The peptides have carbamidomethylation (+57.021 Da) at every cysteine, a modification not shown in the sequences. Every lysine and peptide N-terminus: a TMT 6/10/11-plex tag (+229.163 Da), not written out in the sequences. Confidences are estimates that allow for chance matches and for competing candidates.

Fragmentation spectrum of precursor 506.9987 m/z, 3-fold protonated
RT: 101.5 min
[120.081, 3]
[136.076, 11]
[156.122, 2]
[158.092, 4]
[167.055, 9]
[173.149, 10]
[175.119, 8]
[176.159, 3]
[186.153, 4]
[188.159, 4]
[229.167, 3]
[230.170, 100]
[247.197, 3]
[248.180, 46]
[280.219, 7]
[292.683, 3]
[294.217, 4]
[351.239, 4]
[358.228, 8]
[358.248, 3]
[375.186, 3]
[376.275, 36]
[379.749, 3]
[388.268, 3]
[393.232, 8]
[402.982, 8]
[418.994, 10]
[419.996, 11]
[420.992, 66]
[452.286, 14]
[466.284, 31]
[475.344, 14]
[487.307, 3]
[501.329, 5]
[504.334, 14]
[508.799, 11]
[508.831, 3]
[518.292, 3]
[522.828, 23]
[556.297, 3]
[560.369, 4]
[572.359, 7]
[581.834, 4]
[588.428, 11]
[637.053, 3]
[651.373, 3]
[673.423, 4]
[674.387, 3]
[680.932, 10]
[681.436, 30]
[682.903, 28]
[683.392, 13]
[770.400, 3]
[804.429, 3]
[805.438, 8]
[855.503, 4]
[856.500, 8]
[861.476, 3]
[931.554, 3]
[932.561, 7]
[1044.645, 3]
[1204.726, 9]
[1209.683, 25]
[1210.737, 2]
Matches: {"KNTELVK": "95%"}
Modified residues: only the fixed ones | Formula: C60[13C]12H126N13[15N]3O18 | Calculated mass: 1517.9750 Da | Error: -0.5 ppm | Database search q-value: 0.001 | Source protein: Deubiquitinating protein VCPIP1 (VCPIP1, Q96JH7) | Precursor neutral mass: 1517.974 Da | Order not shown by the fragments: T3-E4
Matched peaks: whole tag 230.170, b_1^2 294.217, b_2^2 351.239, y_1 376.275, b_4^2 466.284, y_2 475.344, b_5^2 522.828, b_6^2 572.359, y_3 588.428, b_4 931.554, y_6 932.561, b_5 1044.645

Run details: Sample source (organism): Homo sapiens. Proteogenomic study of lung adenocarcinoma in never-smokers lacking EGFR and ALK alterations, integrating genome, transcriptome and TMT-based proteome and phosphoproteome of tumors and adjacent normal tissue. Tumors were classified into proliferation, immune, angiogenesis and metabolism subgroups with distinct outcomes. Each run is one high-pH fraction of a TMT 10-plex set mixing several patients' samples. Experimental condition: material: lung tissue; clinical group: never-smoker lung adenocarcinoma without EGFR or ALK alteration; extract: tryptic peptides, high-pH reversed-phase fraction, global proteome; fraction: 15. Digestion of the proteins employed trypsin. Instrument used: Q Exactive. Fragmentation used: HCD.